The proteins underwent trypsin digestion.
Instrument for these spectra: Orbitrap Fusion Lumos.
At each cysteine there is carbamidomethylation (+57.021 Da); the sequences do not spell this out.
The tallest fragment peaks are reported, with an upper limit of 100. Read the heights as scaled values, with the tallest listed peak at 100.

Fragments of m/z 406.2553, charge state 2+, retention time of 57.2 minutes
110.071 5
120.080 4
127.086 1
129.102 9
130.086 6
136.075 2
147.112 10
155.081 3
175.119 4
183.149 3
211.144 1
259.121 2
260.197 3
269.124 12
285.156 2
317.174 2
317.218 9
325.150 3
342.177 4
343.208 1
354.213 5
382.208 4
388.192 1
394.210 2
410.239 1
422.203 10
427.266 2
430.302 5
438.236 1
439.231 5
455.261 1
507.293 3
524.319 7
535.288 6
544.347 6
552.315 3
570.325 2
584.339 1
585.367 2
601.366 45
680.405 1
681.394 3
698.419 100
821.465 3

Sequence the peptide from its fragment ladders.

The neutral mass is 810.496 Da for the 2+ precursor at m/z 406.2553.

From the C-terminus, the y series, with water plus one proton (19.018) as its origin:
y1 147.112: +128.094 = K
y2 260.197: +113.085 = L/I
y3 317.218: +57.021 = G
y4 430.302: +113.084 = L/I
y5 544.347: +114.045 = N
y6 601.366: +57.019 = G
y7 698.419: +97.053 = P
Between the last y ion and the whole peptide (MH+): 113.08 = L/I

b series, reading in from the N-terminus, initial value a proton (1.007):
b2 211.144: +210.137 = perhaps L/I + P (order unknown)
b4 382.208: +171.064 = perhaps G + N (order unknown)
b6 552.315: +170.107 = perhaps A + V, or G + L/I (order unknown)
Last b ion to MH+ minus water: 241.18 = perhaps K + L/I (order unknown)

The spectrum is assigned to LPGNLGLK, calculated mass 810.496 Da. Telling L from I takes more than these masses.

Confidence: 99%
Identified fragments: 127.086 -> internal PG-28 | 129.102 -> y1-18 | 130.086 -> y1-17 | 147.112 -> y1 | 155.081 -> internal PG | 183.149 -> a2 | 211.144 -> b2 | 260.197 -> y2 | 269.124 -> internal PGN | 285.156 -> internal GNL | 317.218 -> y3 | 342.177 -> internal GNLG | 354.213 -> a4 | 382.208 -> b4 | 430.302 -> y4 | 439.231 -> internal PGNLG | 524.319 -> a6 | 535.288 -> b6-17 | 544.347 -> y5 | 552.315 -> b6 | 584.339 -> y6-17 | 601.366 -> y6 | 681.394 -> y7-17 | 698.419 -> y7